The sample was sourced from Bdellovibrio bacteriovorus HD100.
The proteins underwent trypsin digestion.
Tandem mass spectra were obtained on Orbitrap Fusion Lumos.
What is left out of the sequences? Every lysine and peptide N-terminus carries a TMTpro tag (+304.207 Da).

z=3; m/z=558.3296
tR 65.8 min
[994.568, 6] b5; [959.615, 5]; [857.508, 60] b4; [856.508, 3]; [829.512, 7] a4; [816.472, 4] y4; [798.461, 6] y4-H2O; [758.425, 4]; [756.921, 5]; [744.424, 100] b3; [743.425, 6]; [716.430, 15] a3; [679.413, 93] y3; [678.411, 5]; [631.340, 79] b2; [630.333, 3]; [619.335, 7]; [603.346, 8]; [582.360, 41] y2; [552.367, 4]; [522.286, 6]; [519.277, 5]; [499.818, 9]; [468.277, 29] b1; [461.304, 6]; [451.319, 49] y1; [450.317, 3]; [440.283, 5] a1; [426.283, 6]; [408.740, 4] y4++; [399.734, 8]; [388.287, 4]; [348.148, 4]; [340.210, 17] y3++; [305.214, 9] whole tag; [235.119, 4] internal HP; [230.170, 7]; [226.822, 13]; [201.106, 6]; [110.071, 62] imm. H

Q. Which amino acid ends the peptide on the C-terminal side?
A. That is lysine (K).

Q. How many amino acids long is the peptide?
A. 8 residues in total.

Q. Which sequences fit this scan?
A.
  YYIIHPMK | 99%